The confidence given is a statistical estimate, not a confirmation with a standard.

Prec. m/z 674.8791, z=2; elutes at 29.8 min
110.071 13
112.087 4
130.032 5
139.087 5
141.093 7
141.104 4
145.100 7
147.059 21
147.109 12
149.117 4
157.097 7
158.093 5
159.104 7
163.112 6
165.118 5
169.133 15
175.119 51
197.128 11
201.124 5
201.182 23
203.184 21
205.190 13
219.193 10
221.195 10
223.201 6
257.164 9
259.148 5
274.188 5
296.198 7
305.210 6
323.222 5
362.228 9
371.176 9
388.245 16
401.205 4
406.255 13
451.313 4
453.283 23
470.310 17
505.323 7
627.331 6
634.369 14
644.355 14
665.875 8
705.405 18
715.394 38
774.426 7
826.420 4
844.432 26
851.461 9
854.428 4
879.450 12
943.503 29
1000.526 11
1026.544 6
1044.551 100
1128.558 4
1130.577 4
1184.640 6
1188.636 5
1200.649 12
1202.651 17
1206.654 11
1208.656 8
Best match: (+304.21)-TVEAC(+71.04)PVVR
Reliability: highly likely
Formula: C51[13C]7H101N16[15N]O17S
Backbone bonds with an ion: 7 of 8
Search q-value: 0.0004
Measured neutral mass: 1347.744 Da
Order not fixed by the main ion series: P6-V7
Labelled peaks:
m/z 112.087: imm R-NH3
m/z 158.093: y_1-NH3
m/z 175.119: y_1
m/z 257.164: y_2-NH3
m/z 274.188: y_2
m/z 296.198: int(PVV)
m/z 305.210: cleaved tag
m/z 371.176: int(C(+71.04)PV)
m/z 406.255: b_1
m/z 453.283: y_4-NH3
m/z 470.310: y_4
m/z 505.323: b_2
m/z 627.331: y_5-NH3
m/z 634.369: b_3
m/z 644.355: y_5
m/z 665.875: prec-H2O²⁺
m/z 705.405: b_4
m/z 715.394: y_6
m/z 826.420: y_7-H2O
m/z 844.432: y_7
m/z 851.461: a_5
m/z 879.450: b_5
m/z 943.503: y_8

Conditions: The origin of the sample is Capra hircus. Sample details: strain: Anhui white goat; material: ovary; itraq mix: prepubertal and pubertal ovaries. The peptides result from digestion with trypsin. Measured on Q Exactive HF.